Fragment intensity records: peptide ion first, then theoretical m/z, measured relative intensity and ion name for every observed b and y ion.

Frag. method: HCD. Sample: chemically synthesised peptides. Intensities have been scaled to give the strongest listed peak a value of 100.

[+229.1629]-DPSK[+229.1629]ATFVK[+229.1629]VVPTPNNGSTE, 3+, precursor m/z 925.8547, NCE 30
- 148.060|6.0% [y1]
- 249.108|14.0% [y2]
- 336.140|1.0% [y3]
- 345.197|24.0% [b1]
- 443.774|1.0% [b4^2]
- 479.292|3.0% [b5^2]
- 507.205|3.0% [y5]
- 529.816|4.0% [b6^2]
- 603.350|5.0% [b7^2]
- 621.247|1.0% [y6]
- 652.884|6.0% [b8^2]
- 718.300|29.0% [y7]
- 819.348|1.0% [y8]
- 831.513|31.0% [b9^2]
- 859.470|1.0% [y14^2]
- 881.048|54.0% [b10^2]
- 886.540|1.0% [b4]
- 916.401|17.0% [y9]
- 930.582|100.0% [b11^2]
- 957.577|2.0% [b5]
- 979.108|2.0% [b12^2]
- 1015.469|3.0% [y10]
- 1029.632|31.0% [b13^2]
- 1058.625|1.0% [b6]
- 1135.180|4.0% [b15^2]
- 1192.201|3.0% [b16^2]
- 1205.693|1.0% [b7]
- 1216.183|3.0% [y19^2]
- 1220.712|2.0% [b17^2]
- 1264.228|2.0% [b18^2]

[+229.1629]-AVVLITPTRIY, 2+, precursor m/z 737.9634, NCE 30
- 295.165|8.0% [y2]
- 301.207|76.0% [b1]
- 400.276|100.0% [b2]
- 451.266|10.0% [y3]
- 499.344|80.0% [b3]
- 590.884|94.0% [b9^2]
- 612.428|74.0% [b4]
- 647.426|36.0% [b10^2]
- 649.367|26.0% [y5]
- 725.512|43.0% [b5]
- 750.414|29.0% [y6]
- 826.560|53.0% [b6]
- 863.499|32.0% [y7]
- 976.583|36.0% [y8]
- 1075.651|43.0% [y9]
- 1174.719|21.0% [y10]

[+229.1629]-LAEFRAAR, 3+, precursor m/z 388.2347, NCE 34
- 175.119|13.0% [y1]
- 237.151|2.0% [y4^2]
- 246.156|5.0% [y2]
- 310.685|100.0% [y5^2]
- 317.193|19.0% [y3]
- 343.254|14.0% [b1]
- 375.206|1.0% [y6^2]
- 410.725|8.0% [y7^2]
- 414.291|26.0% [b2]
- 423.755|6.0% [b5^2]
- 459.274|3.0% [b6^2]
- 494.793|6.0% [b7^2]
- 543.334|39.0% [b3]
- 690.402|2.0% [b4]

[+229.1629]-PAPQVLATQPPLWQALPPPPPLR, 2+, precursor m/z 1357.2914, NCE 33
- 175.119|3.0% [y1]
- 385.256|1.0% [y3]
- 398.260|52.0% [b2]
- 482.309|5.0% [y4]
- 495.313|1.0% [b3]
- 579.361|7.0% [y5]
- 623.371|14.0% [b4]
- 676.414|14.0% [y6]
- 722.440|25.0% [b5]
- 773.467|100.0% [y7]
- 789.961|5.0% [y14^2]
- 835.524|27.0% [b6]
- 886.551|6.0% [y8]
- 906.561|24.0% [b7]
- 957.588|6.0% [y9]
- 1007.609|17.0% [b8]
- 1085.647|5.0% [y10]
- 1135.667|53.0% [b9]
- 1232.720|2.0% [b10]
- 1271.726|2.0% [y11]
- 1442.857|2.0% [b12]
- 1481.863|3.0% [y13]
- 1578.916|34.0% [y14]
- 1628.936|1.0% [b13]
- 1706.974|3.0% [y15]
- 1808.022|3.0% [y16]
- 1828.032|2.0% [b15]
- 1879.059|4.0% [y17]
- 1941.116|5.0% [b16]
- 1992.143|1.0% [y18]

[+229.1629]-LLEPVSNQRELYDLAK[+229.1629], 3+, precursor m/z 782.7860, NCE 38
- 343.254|99.0% [b1]
- 376.276|66.0% [y1]
- 447.313|40.0% [y2]
- 456.338|60.0% [b2]
- 560.397|92.0% [y3]
- 585.381|100.0% [b3]
- 618.861|2.0% [y8^2]
- 633.872|8.0% [b9^2]
- 675.424|26.0% [y4]
- 682.890|4.0% [y9^2]
- 698.393|8.0% [b10^2]
- 739.912|3.0% [y10^2]
- 754.935|9.0% [b11^2]
- 781.502|21.0% [b5]
- 832.962|2.0% [y12^2]
- 836.467|5.0% [b12^2]
- 838.487|23.0% [y5]
- 868.534|9.0% [b6]
- 881.488|54.0% [y13^2]
- 893.980|42.0% [b13^2]
- 946.010|8.0% [y14^2]
- 950.523|5.0% [b14^2]
- 951.571|12.0% [y6]
- 982.577|5.0% [b7]
- 986.041|4.0% [b15^2]
- 1002.552|21.0% [y15^2]
- 1080.614|9.0% [y7]
- 1110.636|4.0% [b8]

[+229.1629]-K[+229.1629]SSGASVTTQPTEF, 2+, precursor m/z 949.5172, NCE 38
- 166.086|13.9% [y1]
- 295.129|13.9% [y2]
- 396.177|15.3% [y3]
- 493.229|65.3% [y4]
- 538.329|98.6% [b7^2]
- 587.428|48.6% [b1]
- 588.853|100.0% [b8^2]
- 639.377|38.9% [b9^2]
- 674.460|16.7% [b2]
- 703.406|54.1% [b10^2]
- 761.492|11.1% [b3]
- 802.456|1.4% [b12^2]
- 818.514|13.9% [b4]
- 889.551|26.4% [b5]
- 976.583|51.4% [b6]
- 1075.651|37.5% [b7]
- 1176.699|26.4% [b8]
- 1277.747|15.3% [b9]
- 1405.805|15.3% [b10]

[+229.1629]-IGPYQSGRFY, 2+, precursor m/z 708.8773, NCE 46
- 182.081|14.0% [y1]
- 329.150|18.0% [y2]
- 343.254|55.0% [b1]
- 400.276|100.0% [b2]
- 485.251|8.0% [y3]
- 497.328|8.0% [b3]
- 542.272|15.0% [y4]
- 629.304|16.0% [y5]
- 660.392|44.0% [b4]
- 757.363|13.0% [y6]
- 788.450|21.0% [b5]
- 875.482|7.0% [b6]
- 920.426|6.0% [y7]
- 932.504|12.0% [b7]
- 1017.479|14.0% [y8]
- 1074.500|31.0% [y9]

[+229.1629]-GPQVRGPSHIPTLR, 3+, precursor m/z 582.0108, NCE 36
- 175.119|100.0% [y1]
- 287.192|13.0% [b1]
- 288.203|5.0% [y2]
- 368.727|3.0% [y6^2]
- 384.244|33.0% [b2]
- 412.243|2.0% [y7^2]
- 412.751|9.0% [b6^2]
- 460.769|5.0% [y8^2]
- 461.277|3.0% [b7^2]
- 486.303|57.0% [y4]
- 489.280|9.0% [y9^2]
- 504.793|9.0% [b8^2]
- 512.303|20.0% [b3]
- 567.331|26.0% [y10^2]
- 573.323|95.0% [b9^2]
- 599.388|18.0% [y5]
- 611.371|11.0% [b4]
- 616.865|4.0% [y11^2]
- 629.865|68.0% [b10^2]
- 678.391|10.0% [b11^2]
- 728.915|20.0% [b12^2]
- 729.420|27.0% [y13^2]
- 736.446|14.0% [y6]
- 785.457|32.0% [b13^2]
- 823.478|6.0% [y7]
- 920.531|18.0% [y8]
- 921.547|8.0% [b7]
- 977.553|36.0% [y9]
- 1145.638|6.0% [b9]
- 1258.722|6.0% [b10]

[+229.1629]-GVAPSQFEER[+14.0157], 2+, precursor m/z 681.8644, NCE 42
- 189.135|100.0% [y1]
- 287.192|60.0% [b1]
- 318.177|59.0% [y2]
- 386.260|70.0% [b2]
- 447.220|4.0% [y3]
- 457.297|91.0% [b3]
- 554.350|3.0% [b4]
- 594.288|4.0% [y4]
- 641.382|16.0% [b5]
- 722.347|2.0% [y5]
- 769.441|23.0% [b6]
- 809.379|4.0% [y6]
- 906.432|15.0% [y7]
- 916.509|5.0% [b7]
- 977.469|10.0% [y8]
- 1045.552|5.0% [b8]
- 1076.537|3.0% [y9]
- 1174.594|2.0% [b9]

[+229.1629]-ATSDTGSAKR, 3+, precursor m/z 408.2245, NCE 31
- 175.119|33.0% [y1]
- 231.145|11.0% [y4^2]
- 259.656|17.0% [y5^2]
- 301.207|15.0% [b1]
- 303.214|11.0% [y2]
- 310.180|17.0% [y6^2]
- 374.251|26.0% [y3]
- 402.255|21.0% [b2]
- 461.283|39.0% [y4]
- 489.287|30.0% [b3]
- 518.305|67.0% [y5]
- 604.314|100.0% [b4]
- 619.352|21.0% [y6]
- 705.362|5.0% [b5]
- 734.379|5.0% [y7]

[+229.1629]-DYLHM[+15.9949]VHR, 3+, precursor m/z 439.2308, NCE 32
- 175.119|39.0% [y1]
- 279.644|2.0% [y4^2]
- 312.178|15.0% [y2]
- 345.197|23.0% [b1]
- 348.174|12.0% [y5^2]
- 379.705|41.0% [b4^2]
- 411.246|36.0% [y3]
- 453.223|14.0% [b5^2]
- 486.248|1.0% [y7^2]
- 502.757|3.0% [b6^2]
- 508.260|69.0% [b2]
- 558.282|20.0% [y4]
- 621.345|100.0% [b3]
- 695.341|3.0% [y5]
- 758.403|7.0% [b4]

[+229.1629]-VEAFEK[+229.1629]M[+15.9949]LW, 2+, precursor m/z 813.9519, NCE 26
- 329.239|26.0% [b1]
- 458.281|23.0% [b2]
- 529.318|11.0% [b3]
- 581.847|19.0% [b6^2]
- 655.365|41.0% [b7^2]
- 676.387|10.0% [b4]
- 711.907|100.0% [b8^2]
- 805.429|64.0% [b5]
- 822.474|17.0% [y4]
- 951.517|9.0% [y5]
- 1098.586|9.0% [y6]
- 1169.623|15.0% [y7]
- 1298.665|24.0% [y8]

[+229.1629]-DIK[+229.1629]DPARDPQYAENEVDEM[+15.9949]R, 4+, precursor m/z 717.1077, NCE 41
- 175.119|19.0% [y1]
- 322.154|4.0% [y2]
- 345.197|16.0% [b1]
- 408.273|5.0% [b3^2]
- 418.924|3.0% [b7^3]
- 451.197|4.0% [y3]
- 457.266|18.0% [b8^3]
- 458.281|4.0% [b2]
- 465.787|100.0% [b4^2]
- 514.313|2.0% [b5^2]
- 532.303|8.0% [b10^3]
- 549.832|6.0% [b6^2]
- 566.224|2.0% [y4]
- 586.658|8.0% [b11^3]
- 610.337|8.0% [b12^3]
- 627.882|2.0% [b7^2]
- 653.351|11.0% [b13^3]
- 685.396|11.0% [b8^2]
- 691.365|9.0% [b14^3]
- 733.922|2.0% [b9^2]
- 734.379|6.0% [b15^3]
- 797.951|7.0% [b10^2]
- 805.745|3.0% [b17^3]
- 815.539|1.0% [b3]
- 879.483|4.0% [b11^2]
- 915.002|3.0% [b12^2]
- 930.566|15.0% [b4]
- 979.523|4.0% [b13^2]
- 1036.544|3.0% [b14^2]
- 1101.066|2.0% [b15^2]